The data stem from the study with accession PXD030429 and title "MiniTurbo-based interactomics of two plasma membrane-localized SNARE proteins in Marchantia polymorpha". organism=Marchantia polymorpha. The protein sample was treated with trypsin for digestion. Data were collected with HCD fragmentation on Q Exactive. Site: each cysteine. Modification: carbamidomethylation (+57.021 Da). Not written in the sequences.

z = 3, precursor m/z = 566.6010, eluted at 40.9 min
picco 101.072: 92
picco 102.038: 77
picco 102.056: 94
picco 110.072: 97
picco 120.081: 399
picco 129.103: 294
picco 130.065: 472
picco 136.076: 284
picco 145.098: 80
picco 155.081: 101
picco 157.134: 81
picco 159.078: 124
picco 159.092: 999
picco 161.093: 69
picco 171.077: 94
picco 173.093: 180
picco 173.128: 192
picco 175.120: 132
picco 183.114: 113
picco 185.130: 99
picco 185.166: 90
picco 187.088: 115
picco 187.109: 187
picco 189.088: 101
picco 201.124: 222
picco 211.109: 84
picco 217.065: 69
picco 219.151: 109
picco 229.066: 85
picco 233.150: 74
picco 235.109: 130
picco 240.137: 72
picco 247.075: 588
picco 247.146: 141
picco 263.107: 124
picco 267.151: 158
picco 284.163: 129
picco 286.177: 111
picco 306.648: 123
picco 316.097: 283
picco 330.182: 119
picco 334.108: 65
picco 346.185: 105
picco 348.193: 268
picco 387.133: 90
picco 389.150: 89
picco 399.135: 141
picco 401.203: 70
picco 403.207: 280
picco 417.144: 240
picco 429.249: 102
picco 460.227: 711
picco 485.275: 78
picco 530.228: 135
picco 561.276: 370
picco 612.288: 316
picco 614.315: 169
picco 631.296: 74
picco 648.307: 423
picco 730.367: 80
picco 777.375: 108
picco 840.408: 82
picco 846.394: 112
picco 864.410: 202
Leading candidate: KQEVEYSWSTGGGGGR, 99%
Modifications: none; Chemical formula: C72H108N22O26; Monoisotopic mass: 1696.7805 Da; Explained intensity: 40%; Cleavages seen: 10 of 15; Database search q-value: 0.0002; Protein match: Myb-like domain-containing protein (Mp_1g26740, A0AAF6AUL9); Order not fixed by the main ion series: K1-V4
Assigned peaks: 159.092 = Imm-W, 460.227 = y6, 648.307 = y8, 120.081 = b2-H2O++, 561.276 = y7, 136.076 = Imm-Y, 403.207 = y5, 864.410 = b7, 614.315 = b5, 175.120 = y1, 846.394 = b7-H2O, 777.375 = b6, 346.185 = y4, 102.056 = Imm-E, 101.072 = Imm-Q, 485.275 = b4, 240.137 = b2-NH3